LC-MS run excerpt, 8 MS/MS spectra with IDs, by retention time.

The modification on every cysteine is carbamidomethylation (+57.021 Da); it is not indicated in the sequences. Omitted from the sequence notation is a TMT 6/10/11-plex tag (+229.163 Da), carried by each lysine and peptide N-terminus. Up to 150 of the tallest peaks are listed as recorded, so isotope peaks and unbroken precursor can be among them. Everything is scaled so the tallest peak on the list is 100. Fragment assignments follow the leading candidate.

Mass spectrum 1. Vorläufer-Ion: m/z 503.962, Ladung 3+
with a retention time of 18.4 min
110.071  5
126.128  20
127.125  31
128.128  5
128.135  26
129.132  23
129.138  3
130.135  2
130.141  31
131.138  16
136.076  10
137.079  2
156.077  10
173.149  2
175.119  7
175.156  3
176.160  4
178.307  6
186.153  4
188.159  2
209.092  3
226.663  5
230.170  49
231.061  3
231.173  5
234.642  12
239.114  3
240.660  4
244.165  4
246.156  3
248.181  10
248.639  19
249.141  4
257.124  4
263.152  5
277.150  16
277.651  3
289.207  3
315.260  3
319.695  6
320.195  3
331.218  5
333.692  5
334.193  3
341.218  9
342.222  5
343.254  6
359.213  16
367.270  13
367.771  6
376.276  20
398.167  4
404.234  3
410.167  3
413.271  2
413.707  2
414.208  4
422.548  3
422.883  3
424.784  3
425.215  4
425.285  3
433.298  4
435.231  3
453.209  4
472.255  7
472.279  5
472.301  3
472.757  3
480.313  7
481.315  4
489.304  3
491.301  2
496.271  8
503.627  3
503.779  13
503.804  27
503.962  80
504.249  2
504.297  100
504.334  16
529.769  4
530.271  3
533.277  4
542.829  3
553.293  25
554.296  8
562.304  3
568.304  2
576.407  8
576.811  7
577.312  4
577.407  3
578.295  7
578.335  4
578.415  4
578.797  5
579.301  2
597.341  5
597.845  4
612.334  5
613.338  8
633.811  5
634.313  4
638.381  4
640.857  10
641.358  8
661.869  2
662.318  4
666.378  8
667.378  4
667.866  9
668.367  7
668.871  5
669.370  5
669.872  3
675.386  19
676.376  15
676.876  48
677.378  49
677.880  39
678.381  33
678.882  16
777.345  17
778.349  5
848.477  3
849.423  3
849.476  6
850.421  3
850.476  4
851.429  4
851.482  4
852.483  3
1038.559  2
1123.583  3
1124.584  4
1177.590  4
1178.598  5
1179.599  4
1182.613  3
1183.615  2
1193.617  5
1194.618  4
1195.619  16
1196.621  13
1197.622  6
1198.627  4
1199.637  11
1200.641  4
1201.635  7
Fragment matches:
376.28 y1+ +K
367.27 y2++ +K
424.78 y3++ +D
489.30 y4++ +E
597.34 y6++ +SE
404.23 b2+ +SS
533.28 b3+ +E
662.32 b4+ +E
777.35 b5+ +D
289.21 a1+
503.96 prec+++
230.17 intact tag
126.13 reporter ion
127.13 reporter ion
128.13 reporter ion
128.14 reporter ion
129.13 reporter ion
129.14 reporter ion
130.14 reporter ion
130.14 reporter ion
131.14 reporter ion
231.17 intact tag isotope
367.77 y2++ isotope
425.29 y3++ isotope
504.30 prec+++ isotope
597.85 y6++ isotope
778.35 b5+ isotope
Peptide: SSEEDKK
Certainty: good, 90%
Chemical formula: C56[13C]12H115N12[15N]3O22
Calculated monoisotopic mass: 1508.8655 Da
Share of listed intensity explained: 36%
Bond coverage: 6 of 6

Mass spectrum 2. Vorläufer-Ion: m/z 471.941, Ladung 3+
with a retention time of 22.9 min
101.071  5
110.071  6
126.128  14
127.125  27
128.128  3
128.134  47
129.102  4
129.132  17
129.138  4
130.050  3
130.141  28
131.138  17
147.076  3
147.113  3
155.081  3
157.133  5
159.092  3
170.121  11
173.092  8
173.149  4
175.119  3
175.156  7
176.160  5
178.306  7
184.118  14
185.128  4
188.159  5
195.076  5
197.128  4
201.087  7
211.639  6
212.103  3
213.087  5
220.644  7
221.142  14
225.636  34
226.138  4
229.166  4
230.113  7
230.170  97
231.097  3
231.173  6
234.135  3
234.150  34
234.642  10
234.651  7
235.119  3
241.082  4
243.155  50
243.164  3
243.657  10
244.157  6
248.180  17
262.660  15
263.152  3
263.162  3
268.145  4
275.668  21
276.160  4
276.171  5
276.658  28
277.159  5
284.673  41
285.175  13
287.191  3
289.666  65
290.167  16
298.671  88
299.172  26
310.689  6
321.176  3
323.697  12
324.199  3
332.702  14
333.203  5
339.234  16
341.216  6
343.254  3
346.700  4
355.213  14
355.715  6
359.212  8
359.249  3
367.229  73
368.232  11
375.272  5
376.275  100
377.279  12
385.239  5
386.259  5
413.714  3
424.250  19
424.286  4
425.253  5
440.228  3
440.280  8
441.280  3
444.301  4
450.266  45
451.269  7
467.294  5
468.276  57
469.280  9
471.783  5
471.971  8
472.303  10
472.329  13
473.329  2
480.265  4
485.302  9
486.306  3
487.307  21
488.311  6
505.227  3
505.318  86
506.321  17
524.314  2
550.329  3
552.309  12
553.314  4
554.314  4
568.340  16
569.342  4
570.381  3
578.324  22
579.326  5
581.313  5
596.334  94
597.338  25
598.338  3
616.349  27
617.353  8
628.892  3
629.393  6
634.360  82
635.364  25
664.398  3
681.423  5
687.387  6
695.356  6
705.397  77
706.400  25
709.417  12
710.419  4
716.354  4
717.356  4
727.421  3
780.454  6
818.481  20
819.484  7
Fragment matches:
376.28 y1+ +K
505.32 y2+ +E
634.36 y3+ +E
705.40 y4+ +A
818.48 y5+ +L
367.23 b1+ +H
184.12 b1++
468.28 b2+ +T
234.64 b2++
596.33 b3+ +Q
298.67 b3++
709.42 b4+ +L
355.21 b4++
780.45 b5+ +A
359.25 y1-NH3+
487.31 y2-H2O+
616.35 y3-H2O+
687.39 y4-H2O+
450.27 b2-H2O+
225.64 b2-H2O++
578.32 b3-H2O+
289.67 b3-H2O++
346.70 b4-NH3++
339.23 a1+
440.28 a2+
568.34 a3+
681.42 a4+
157.13 int. LA-CO
173.09 int. AE-CO
185.13 int. LA
201.09 int. AE
212.10 int. TQ-H2O
230.11 int. TQ
101.07 Q immonium
110.07 H immonium
230.17 intact tag
126.13 reporter ion
127.13 reporter ion
128.13 reporter ion
128.13 reporter ion
129.13 reporter ion
129.14 reporter ion
130.14 reporter ion
131.14 reporter ion
226.14 b2-H2O++ isotope
231.17 intact tag isotope
290.17 b3-H2O++ isotope
299.17 b3++ isotope
355.72 b4++ isotope
368.23 b1+ isotope
377.28 y1+ isotope
441.28 a2+ isotope
451.27 b2-H2O+ isotope
469.28 b2+ isotope
488.31 y2-H2O+ isotope
506.32 y2+ isotope
569.34 a3+ isotope
579.33 b3-H2O+ isotope
597.34 b3+ isotope
598.34 b3+ 2nd isotope
617.35 y3-H2O+ isotope
635.36 y3+ isotope
706.40 y4+ isotope
710.42 b4+ isotope
819.48 y5+ isotope
Peptide: HTQLAEEK
Certainty: firm, 99%
Chemical formula: C56[13C]8H106N14[15N]2O19
Calculated monoisotopic mass: 1412.8029 Da
Share of listed intensity explained: 71%
Bond coverage: 7 of 7
Protein match: Myosin-11 (Myh11, O08638)
Residues: 882-889

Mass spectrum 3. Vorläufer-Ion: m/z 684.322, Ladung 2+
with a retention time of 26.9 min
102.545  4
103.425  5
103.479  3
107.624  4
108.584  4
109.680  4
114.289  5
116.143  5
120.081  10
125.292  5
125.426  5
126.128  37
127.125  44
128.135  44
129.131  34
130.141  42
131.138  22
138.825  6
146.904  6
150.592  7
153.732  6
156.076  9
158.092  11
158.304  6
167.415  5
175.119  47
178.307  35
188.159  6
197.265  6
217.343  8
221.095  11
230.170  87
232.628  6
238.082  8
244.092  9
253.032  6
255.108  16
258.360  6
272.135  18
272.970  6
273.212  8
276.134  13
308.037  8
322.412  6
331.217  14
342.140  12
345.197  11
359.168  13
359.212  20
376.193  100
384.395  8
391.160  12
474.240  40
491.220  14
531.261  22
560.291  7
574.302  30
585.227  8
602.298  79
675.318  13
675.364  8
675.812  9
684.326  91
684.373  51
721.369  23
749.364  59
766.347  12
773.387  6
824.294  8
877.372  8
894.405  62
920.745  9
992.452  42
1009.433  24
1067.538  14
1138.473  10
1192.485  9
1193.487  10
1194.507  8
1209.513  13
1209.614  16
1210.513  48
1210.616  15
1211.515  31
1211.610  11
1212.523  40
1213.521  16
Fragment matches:
175.12 y1+ +R
376.19 y3+ +SN
491.22 y4+ +D
766.35 y6+ +FQ
894.41 y8+ +GA
1009.43 y9+ +D
359.21 b1+ +E
474.24 b2+ +D
531.26 b3+ +G
602.30 b4+ +A
749.36 b5+ +F
992.45 b7+ +QD
158.09 y1-NH3+
272.14 y2-NH3+
359.17 y3-NH3+
877.37 y8-NH3+
331.22 a1+
574.30 a4+
721.37 a5+
675.32 prec-H2O++
684.33 prec++
244.09 int. QD
276.13 int. FQ
391.16 int. FQD
120.08 F immonium
230.17 intact tag
126.13 reporter ion
127.13 reporter ion
128.14 reporter ion
129.13 reporter ion
130.14 reporter ion
131.14 reporter ion
Peptide: EDGAFQDSNR
Certainty: firm, 99%
Chemical formula: C53[13C]4H87N16[15N]O22
Calculated monoisotopic mass: 1366.6316 Da
Share of listed intensity explained: 65%
Bond coverage: 8 of 9
Protein match: Hephaestin (Heph, Q9Z0Z4)
Residues: 258-267

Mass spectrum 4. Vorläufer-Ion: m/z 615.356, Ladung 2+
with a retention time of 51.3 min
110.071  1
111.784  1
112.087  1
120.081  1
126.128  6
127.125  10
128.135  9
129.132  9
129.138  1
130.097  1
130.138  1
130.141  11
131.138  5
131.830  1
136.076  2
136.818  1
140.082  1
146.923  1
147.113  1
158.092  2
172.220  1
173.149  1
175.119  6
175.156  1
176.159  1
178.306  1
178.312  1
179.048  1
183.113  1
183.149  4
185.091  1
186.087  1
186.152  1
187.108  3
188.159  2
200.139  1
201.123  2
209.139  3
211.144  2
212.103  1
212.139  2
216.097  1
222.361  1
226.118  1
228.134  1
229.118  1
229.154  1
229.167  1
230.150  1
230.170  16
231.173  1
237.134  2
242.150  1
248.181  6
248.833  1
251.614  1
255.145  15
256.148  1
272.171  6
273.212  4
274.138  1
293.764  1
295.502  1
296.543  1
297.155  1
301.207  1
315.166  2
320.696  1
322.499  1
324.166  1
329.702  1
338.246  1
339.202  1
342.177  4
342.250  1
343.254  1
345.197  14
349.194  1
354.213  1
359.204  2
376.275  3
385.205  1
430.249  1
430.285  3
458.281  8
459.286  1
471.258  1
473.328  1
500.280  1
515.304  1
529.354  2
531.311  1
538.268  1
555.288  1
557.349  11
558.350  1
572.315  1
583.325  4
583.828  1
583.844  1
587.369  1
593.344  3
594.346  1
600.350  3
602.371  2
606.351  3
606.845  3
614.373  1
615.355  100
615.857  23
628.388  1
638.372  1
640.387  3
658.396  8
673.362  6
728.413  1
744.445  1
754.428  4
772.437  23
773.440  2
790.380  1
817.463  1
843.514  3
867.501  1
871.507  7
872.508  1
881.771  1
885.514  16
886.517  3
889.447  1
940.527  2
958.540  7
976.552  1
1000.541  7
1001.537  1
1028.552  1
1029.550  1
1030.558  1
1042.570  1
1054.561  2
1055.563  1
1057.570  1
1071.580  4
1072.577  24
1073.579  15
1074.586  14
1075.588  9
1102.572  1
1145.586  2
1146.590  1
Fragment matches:
175.12 y1+ +R
272.17 y2+ +P
359.20 y3+ +S
572.32 y5+ +NV
673.36 y6+ +T
885.51 y8+ +IV
345.20 b1+ +D
458.28 b2+ +I
557.35 b3+ +V
658.40 b4+ +T
772.44 b5+ +N
871.51 b6+ +V
958.54 b7+ +S
158.09 y1-NH3+
255.15 y2-NH3+
342.18 y3-NH3+
555.29 y5-NH3+
867.50 y8-H2O+
640.39 b4-H2O+
754.43 b5-H2O+
940.53 b7-H2O+
430.29 a2+
529.35 a3+
744.45 a5+
843.51 a6+
606.35 prec-H2O++
615.36 prec++
183.11 int. VT-H2O
185.09 int. SP
187.11 int. VS
201.12 int. VT
216.10 int. TN
297.16 int. VTN-H2O
315.17 int. VTN
112.09 R-NH3 immonium
230.17 intact tag
126.13 reporter ion
127.13 reporter ion
128.14 reporter ion
129.13 reporter ion
129.14 reporter ion
130.14 reporter ion
130.14 reporter ion
131.14 reporter ion
231.17 intact tag isotope
256.15 y2-NH3+ isotope
459.29 b2+ isotope
558.35 b3+ isotope
615.86 prec++ isotope
773.44 b5+ isotope
872.51 b6+ isotope
886.52 y8+ isotope
Peptide: DIVTNVSPR
Certainty: firm, 99%
Chemical formula: C50[13C]4H93N14[15N]O17
Calculated monoisotopic mass: 1228.6978 Da
Share of listed intensity explained: 67%
Bond coverage: 8 of 8
Protein match: Dihydropyrimidine dehydrogenase [NADP(+)] (Dpyd, Q8CHR6)
Residues: 581-589

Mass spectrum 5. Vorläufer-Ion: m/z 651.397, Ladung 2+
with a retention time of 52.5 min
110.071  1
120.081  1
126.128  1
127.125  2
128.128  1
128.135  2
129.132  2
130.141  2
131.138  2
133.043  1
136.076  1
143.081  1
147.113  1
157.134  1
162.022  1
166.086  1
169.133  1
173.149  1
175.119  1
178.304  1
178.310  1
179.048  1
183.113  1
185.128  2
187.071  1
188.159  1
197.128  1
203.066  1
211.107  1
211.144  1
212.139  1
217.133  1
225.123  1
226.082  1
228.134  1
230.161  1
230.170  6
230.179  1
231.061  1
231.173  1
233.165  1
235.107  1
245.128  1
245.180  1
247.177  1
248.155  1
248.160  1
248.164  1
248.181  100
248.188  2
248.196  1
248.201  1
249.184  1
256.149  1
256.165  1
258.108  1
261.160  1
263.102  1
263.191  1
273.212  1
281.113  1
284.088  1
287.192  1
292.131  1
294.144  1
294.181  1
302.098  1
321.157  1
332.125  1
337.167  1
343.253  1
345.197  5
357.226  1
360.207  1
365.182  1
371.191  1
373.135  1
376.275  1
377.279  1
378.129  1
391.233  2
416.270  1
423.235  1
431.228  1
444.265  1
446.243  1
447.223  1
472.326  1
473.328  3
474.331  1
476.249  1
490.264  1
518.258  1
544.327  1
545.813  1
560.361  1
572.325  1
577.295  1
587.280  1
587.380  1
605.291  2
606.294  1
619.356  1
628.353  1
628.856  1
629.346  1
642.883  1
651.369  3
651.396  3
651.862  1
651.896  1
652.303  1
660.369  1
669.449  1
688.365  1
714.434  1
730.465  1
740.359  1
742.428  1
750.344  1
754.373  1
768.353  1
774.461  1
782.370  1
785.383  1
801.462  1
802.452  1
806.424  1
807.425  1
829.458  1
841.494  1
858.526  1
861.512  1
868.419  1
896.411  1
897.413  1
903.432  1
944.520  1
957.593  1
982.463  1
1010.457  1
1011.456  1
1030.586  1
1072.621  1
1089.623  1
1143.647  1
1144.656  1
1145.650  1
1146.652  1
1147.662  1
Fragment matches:
376.28 y1+ +K
473.33 y2+ +P
560.36 y3+ +S
730.47 y5+ +GI
858.53 y6+ +Q
957.59 y7+ +V
345.20 b1+ +D
444.27 b2+ +V
572.33 b3+ +Q
629.35 b4+ +G
742.43 b5+ +I
829.46 b6+ +S
357.23 y5-NH3++
841.49 y6-NH3+
416.27 a2+
544.33 a3+
714.43 a5+
801.46 a6+
642.88 prec-NH3++
651.40 prec++
230.17 intact tag
126.13 reporter ion
127.13 reporter ion
128.13 reporter ion
128.14 reporter ion
129.13 reporter ion
130.14 reporter ion
131.14 reporter ion
231.17 intact tag isotope
377.28 y1+ isotope
474.33 y2+ isotope
651.90 prec++ isotope
Peptide: DVQGISPK
Certainty: good, 90%
Chemical formula: C52[13C]8H102N12[15N]2O17
Calculated monoisotopic mass: 1300.7756 Da
Share of listed intensity explained: 20%
Bond coverage: 7 of 7
Protein match: Kunitz-type protease inhibitor 1 (Spint1, Q9R097)
Residues: 296-303

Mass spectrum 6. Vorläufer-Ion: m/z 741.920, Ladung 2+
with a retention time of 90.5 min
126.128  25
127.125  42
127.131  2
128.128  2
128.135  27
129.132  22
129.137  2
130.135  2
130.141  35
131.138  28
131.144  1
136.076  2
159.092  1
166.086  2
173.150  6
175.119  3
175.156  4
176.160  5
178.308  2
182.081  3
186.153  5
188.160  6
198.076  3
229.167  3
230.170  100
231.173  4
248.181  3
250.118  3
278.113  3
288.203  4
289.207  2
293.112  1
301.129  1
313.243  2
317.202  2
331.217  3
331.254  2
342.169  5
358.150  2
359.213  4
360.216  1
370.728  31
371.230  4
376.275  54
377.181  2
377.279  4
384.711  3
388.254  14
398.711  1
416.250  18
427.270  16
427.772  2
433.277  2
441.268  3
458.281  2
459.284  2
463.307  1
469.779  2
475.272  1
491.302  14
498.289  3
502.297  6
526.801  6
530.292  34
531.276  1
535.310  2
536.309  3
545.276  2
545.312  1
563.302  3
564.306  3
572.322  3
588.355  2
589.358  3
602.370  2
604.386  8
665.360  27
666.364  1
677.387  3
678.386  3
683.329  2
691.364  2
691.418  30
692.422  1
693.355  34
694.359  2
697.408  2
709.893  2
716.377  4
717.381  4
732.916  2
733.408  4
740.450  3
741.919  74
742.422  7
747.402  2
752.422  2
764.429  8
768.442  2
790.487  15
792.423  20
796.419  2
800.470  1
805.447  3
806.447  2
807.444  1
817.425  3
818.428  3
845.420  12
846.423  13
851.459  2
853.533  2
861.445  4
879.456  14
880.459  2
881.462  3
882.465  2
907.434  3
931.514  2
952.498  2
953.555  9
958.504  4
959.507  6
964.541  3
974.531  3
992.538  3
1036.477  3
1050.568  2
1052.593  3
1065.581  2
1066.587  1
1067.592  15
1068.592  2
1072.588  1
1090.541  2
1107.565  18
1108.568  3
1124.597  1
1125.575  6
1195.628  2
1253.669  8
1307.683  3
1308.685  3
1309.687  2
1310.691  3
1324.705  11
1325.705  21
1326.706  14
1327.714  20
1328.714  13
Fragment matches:
376.28 y1+ +K
491.30 y2+ +D
604.39 y3+ +L
691.42 y4+ +S
790.49 y5+ +V
953.56 y6+ +Y
1067.59 y7+ +N
416.25 b1+ +W
530.29 b2+ +N
693.36 b3+ +Y
792.42 b4+ +V
879.46 b5+ +S
992.54 b6+ +L
1107.57 b7+ +D
1050.57 y7-NH3+
861.45 b5-H2O+
974.53 b6-H2O+
1090.54 b7-NH3+
388.25 a1+
502.30 a2+
665.36 a3+
764.43 a4+
851.46 a5+
964.54 a6+
732.92 prec-H2O++
733.41 prec-NH3++
741.92 prec++
250.12 int. NY-CO
278.11 int. NY
377.18 int. NYV
136.08 Y immonium
159.09 W immonium
230.17 intact tag
126.13 reporter ion
127.13 reporter ion
127.13 reporter ion
128.13 reporter ion
128.14 reporter ion
129.13 reporter ion
129.14 reporter ion
130.14 reporter ion
130.14 reporter ion
131.14 reporter ion
131.14 reporter ion
231.17 intact tag isotope
377.28 y1+ isotope
666.36 a3+ isotope
692.42 y4+ isotope
694.36 b3+ isotope
742.42 prec++ isotope
880.46 b5+ isotope
1068.59 y7+ isotope
1108.57 b7+ isotope
Peptide: WNYVSLDK
Certainty: firm, 99%
Chemical formula: C64[13C]8H109N13[15N]2O18
Calculated monoisotopic mass: 1481.8284 Da
Share of listed intensity explained: 66%
Bond coverage: 7 of 7
Protein match: Sucrase-isomaltase, intestinal (Sis, F8VQM5)
Residues: 350-357

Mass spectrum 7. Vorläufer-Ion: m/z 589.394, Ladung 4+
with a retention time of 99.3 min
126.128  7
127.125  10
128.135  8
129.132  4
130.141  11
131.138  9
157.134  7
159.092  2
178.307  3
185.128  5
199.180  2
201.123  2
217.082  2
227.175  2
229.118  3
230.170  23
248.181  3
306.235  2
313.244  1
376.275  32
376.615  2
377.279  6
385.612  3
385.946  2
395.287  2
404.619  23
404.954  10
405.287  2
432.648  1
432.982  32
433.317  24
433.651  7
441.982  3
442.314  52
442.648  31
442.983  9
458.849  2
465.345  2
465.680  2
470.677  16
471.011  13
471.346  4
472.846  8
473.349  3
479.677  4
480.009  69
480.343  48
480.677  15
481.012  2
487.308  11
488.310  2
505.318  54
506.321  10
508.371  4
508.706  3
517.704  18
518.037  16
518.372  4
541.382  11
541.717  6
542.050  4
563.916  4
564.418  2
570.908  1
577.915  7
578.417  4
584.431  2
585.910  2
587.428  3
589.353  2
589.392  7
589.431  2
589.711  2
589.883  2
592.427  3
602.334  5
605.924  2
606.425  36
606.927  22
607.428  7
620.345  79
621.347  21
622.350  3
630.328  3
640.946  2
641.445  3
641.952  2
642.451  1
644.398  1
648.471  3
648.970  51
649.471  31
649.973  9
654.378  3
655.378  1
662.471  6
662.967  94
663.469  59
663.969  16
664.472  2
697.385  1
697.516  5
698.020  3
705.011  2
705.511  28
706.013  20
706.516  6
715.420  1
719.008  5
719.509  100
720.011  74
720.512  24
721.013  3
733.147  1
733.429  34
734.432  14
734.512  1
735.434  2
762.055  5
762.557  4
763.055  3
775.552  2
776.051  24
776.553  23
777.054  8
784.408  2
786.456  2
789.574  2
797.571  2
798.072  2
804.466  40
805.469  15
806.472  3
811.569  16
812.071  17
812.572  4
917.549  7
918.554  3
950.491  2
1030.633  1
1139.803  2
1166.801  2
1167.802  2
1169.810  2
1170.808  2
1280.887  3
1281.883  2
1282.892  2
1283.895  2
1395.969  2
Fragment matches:
376.28 y1+ +K
505.32 y2+ +E
620.35 y3+ +D
733.43 y4+ +L
804.47 y5+ +A
917.55 y6+ +I
1030.63 y7+ +L
587.43 b1+ +K
472.85 b2++ +K
577.92 b4++ +PL
385.61 b4+++
606.43 b5++ +G
404.62 b5+++
662.97 b6++ +L
442.31 b6+++
719.51 b7++ +L
480.01 b7+++
776.05 b8++ +I
517.70 b8+++
811.57 b9++ +A
541.38 b9+++
487.31 y2-H2O+
602.33 y3-H2O+
715.42 y4-H2O+
786.46 y5-H2O+
589.39 prec++++
157.13 int. IA-CO
185.13 int. IA
199.18 int. LL-CO
201.12 int. LD-CO
227.18 int. LL
229.12 int. LD
230.17 intact tag
126.13 reporter ion
127.13 reporter ion
128.14 reporter ion
129.13 reporter ion
130.14 reporter ion
131.14 reporter ion
377.28 y1+ isotope
385.95 b4+++ isotope
404.95 b5+++ isotope
405.29 b5+++ 2nd isotope
442.65 b6+++ isotope
442.98 b6+++ 2nd isotope
473.35 b2++ isotope
480.34 b7+++ isotope
480.68 b7+++ 2nd isotope
481.01 b7+++ 3rd isotope
488.31 y2-H2O+ isotope
506.32 y2+ isotope
518.04 b8+++ isotope
518.37 b8+++ 2nd isotope
541.72 b9+++ isotope
542.05 b9+++ 2nd isotope
578.42 b4++ isotope
606.93 b5++ isotope
607.43 b5++ 2nd isotope
621.35 y3+ isotope
622.35 y3+ 2nd isotope
663.47 b6++ isotope
663.97 b6++ 2nd isotope
664.47 b6++ 3rd isotope
720.01 b7++ isotope
720.51 b7++ 2nd isotope
721.01 b7++ 3rd isotope
734.43 y4+ isotope
735.43 y4+ 2nd isotope
776.55 b8++ isotope
777.05 b8++ 2nd isotope
805.47 y5+ isotope
806.47 y5+ 2nd isotope
812.07 b9++ isotope
812.57 b9++ 2nd isotope
918.55 y6+ isotope
Peptide: KKPLGLLIALDEK
Certainty: firm, 99%
Chemical formula: C99[13C]16H200N20[15N]4O26
Calculated monoisotopic mass: 2353.5484 Da
Share of listed intensity explained: 77%
Bond coverage: 11 of 12
Protein match: Sucrase-isomaltase, intestinal (Mgam, A0A571BF69)
Residues: 1704-1716

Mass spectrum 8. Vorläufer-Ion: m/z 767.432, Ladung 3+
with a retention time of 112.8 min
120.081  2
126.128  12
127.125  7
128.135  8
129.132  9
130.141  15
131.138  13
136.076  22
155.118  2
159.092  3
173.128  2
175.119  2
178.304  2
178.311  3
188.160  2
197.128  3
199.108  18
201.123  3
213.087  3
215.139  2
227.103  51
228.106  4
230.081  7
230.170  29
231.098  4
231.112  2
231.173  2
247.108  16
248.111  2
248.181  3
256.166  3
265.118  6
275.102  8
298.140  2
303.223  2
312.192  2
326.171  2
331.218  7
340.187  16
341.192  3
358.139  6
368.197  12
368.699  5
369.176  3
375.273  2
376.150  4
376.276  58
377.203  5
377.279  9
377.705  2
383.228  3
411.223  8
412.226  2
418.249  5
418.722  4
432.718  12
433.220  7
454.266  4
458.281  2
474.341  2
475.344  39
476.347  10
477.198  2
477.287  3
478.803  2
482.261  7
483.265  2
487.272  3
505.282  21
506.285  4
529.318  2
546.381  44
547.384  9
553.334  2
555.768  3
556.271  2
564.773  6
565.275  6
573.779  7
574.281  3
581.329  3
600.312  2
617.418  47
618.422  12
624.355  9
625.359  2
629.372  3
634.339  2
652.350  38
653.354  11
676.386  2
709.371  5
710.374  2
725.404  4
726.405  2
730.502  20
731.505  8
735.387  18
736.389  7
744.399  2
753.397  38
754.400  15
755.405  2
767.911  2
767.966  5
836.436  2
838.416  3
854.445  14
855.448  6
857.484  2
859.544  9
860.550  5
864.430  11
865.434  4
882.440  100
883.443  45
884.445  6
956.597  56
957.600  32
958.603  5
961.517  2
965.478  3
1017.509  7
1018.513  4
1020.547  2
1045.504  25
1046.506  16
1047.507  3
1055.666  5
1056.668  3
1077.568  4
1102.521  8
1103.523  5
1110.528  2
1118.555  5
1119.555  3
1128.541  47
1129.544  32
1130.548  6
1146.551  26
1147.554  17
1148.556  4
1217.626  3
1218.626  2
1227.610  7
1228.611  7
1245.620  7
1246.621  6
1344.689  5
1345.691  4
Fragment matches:
376.28 y1+ +K
475.34 y2+ +V
546.38 y3+ +A
617.42 y4+ +A
730.50 y5+ +I
859.54 y6+ +E
956.60 y7+ +P
478.80 y7++
1055.67 y8+ +V
331.22 b1+ +T
418.25 b2+ +S
505.28 b3+ +S
652.35 b4+ +F
753.40 b5+ +T
882.44 b6+ +E
1045.50 b7+ +Y
1146.55 b8+ +T
1245.62 b9+ +V
1344.69 b10+ +V
487.27 b3-H2O+
634.34 b4-H2O+
735.39 b5-H2O+
864.43 b6-H2O+
1128.54 b8-H2O+
1227.61 b9-H2O+
303.22 a1+
477.29 a3+
624.36 a4+
725.40 a5+
854.45 a6+
1017.51 a7+
1118.56 a8+
1217.63 a9+
173.13 int. TV-CO
197.13 int. VP
199.11 int. PE-CO
201.12 int. TV
213.09 int. TE-H2O
227.10 int. PE
231.10 int. TE
247.11 int. YT-H2O
256.17 int. IAA
265.12 int. YT
326.17 int. VPE
340.19 int. PEI
411.22 int. PEIA
482.26 int. PEIAA
581.33 int. PEIAAV
120.08 F immonium
136.08 Y immonium
230.17 intact tag
126.13 reporter ion
127.13 reporter ion
128.14 reporter ion
129.13 reporter ion
130.14 reporter ion
131.14 reporter ion
228.11 int. PE isotope
231.17 intact tag isotope
248.11 int. YT-H2O isotope
341.19 int. PEI isotope
377.28 y1+ isotope
412.23 int. PEIA isotope
476.35 y2+ isotope
483.27 int. PEIAA isotope
506.29 b3+ isotope
547.38 y3+ isotope
618.42 y4+ isotope
625.36 a4+ isotope
653.35 b4+ isotope
726.41 a5+ isotope
731.51 y5+ isotope
736.39 b5-H2O+ isotope
754.40 b5+ isotope
755.41 b5+ 2nd isotope
855.45 a6+ isotope
860.55 y6+ isotope
865.43 b6-H2O+ isotope
883.44 b6+ isotope
884.45 b6+ 2nd isotope
957.60 y7+ isotope
958.60 y7+ 2nd isotope
1018.51 a7+ isotope
1046.51 b7+ isotope
1047.51 b7+ 2nd isotope
1056.67 y8+ isotope
1119.56 a8+ isotope
1129.54 b8-H2O+ isotope
1130.55 b8-H2O+ 2nd isotope
1147.55 b8+ isotope
1148.56 b8+ 2nd isotope
1218.63 a9+ isotope
1228.61 b9-H2O+ isotope
1246.62 b9+ isotope
1345.69 b10+ isotope
Peptide: TSSFTEYTVVPEIAAVK
Certainty: firm, 99%
Chemical formula: C100[13C]8H172N20[15N]2O32
Calculated monoisotopic mass: 2299.2717 Da
Share of listed intensity explained: 86%
Bond coverage: 16 of 16
Protein match: Alcohol dehydrogenase 6A (class V) (Adh6a, E9Q5Z6)
Residues: 144-160

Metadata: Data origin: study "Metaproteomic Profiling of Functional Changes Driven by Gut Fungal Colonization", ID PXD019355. The sample originates from Mus musculus. Conditions of this sample: material: jejunal tissue. enzyme=trypsin. Acquisition: HCD on Orbitrap Fusion Lumos.